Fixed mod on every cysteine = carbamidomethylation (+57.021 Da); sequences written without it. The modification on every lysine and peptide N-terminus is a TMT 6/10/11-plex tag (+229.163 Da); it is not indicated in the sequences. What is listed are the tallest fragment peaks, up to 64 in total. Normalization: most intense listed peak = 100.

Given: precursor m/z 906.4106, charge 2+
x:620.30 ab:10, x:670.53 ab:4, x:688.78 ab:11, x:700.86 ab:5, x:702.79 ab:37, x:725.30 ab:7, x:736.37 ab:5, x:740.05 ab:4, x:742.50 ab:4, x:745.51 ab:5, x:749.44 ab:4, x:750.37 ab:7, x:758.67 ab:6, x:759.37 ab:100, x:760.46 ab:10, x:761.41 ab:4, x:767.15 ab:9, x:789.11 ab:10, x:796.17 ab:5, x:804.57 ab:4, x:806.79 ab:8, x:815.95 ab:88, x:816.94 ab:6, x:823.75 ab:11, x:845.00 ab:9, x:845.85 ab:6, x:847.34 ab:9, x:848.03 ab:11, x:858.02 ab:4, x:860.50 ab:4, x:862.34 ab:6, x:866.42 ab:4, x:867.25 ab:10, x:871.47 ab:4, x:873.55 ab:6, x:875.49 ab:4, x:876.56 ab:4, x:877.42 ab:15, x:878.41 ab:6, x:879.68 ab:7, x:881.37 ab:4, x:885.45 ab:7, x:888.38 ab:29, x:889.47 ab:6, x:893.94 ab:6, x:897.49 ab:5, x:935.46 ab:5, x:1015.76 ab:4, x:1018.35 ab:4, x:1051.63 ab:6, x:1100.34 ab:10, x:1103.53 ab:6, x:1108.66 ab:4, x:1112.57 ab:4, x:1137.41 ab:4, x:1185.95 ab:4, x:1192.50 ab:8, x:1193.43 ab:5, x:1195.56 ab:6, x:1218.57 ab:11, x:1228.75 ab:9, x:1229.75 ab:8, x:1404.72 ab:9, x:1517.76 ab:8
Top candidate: CETPCPEDWLLY (highly likely)
Chemical formula: C78[13C]4H119N16[15N]O25S2
Intensity explained: 13%
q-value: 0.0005
Source protein: C-type lectin domain family 2 member L (Clec2l, Q0ZCA7)
Precursor neutral mass: 1810.807 Da
Ion assignments: 935.46 = y(7), 1192.50 = y(9), 620.30 = b(3), 877.42 = b(5), 1103.53 = b(7), 1218.57 = b(8), 1404.72 = b(9), 1517.76 = b(10), 897.49 = prec-H2O++, 878.41 = b(5) iso1, 1193.43 = y(9) iso1

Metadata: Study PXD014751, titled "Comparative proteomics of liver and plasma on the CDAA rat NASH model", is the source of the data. Sample origin: Rattus norvegicus. Conditions of this sample: strain: Han Wistar (RjHan:WI); time: 12 weeks on diet; diet: CDAA and CSAA animals mixed in one TMT plex. Digested with trypsin. Which instrument and fragmentation? Orbitrap Fusion Lumos and CID. Fragment m/z values are accurate only to about 0.5.